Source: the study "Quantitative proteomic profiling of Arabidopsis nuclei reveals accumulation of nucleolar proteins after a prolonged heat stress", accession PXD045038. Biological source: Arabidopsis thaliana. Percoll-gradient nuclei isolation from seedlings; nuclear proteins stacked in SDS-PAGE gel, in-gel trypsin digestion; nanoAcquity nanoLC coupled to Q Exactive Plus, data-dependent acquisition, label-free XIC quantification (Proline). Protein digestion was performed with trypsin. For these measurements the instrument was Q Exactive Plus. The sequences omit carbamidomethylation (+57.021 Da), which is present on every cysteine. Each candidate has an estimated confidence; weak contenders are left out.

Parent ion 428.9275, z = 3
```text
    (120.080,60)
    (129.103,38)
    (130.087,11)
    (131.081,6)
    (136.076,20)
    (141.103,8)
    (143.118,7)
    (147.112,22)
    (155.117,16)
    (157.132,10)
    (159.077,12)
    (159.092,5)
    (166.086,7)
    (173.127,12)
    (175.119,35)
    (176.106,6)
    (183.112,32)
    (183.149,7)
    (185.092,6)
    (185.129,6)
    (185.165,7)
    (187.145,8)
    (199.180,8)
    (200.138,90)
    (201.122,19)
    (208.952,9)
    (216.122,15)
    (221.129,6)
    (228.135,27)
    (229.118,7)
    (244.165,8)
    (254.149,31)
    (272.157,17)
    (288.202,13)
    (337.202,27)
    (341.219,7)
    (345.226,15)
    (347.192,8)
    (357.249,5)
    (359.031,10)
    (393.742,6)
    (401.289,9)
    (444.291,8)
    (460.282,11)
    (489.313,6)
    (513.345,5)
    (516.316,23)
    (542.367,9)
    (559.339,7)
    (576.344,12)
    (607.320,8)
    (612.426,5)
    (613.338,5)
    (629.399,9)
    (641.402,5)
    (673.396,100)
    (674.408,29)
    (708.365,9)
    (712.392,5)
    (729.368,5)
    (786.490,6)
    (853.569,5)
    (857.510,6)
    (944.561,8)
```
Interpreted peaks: y1 = 175.119, y4 = 489.313, y5 = 576.344, y6 = 673.396, y6++ = 337.202, y7 = 786.490, y7++ = 393.742, y8 = 857.510, y9 = 944.561, b2 = 228.135, b3 = 341.219, a2 = 200.138, internal-ISA-H2O = 254.149, internal-ISA = 272.157
Best candidate: NLISALPSSVKR, confident, 99%
Monoisotopic mass: 1283.7561 Da | Precursor mass error: +3.5 ppm | Intensity explained: 39% | Backbone bonds with an ion: 8 of 11 | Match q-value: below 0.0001 | Measured neutral mass: 1283.761 Da | Order not shown by the fragments: N1-L2, S9-K11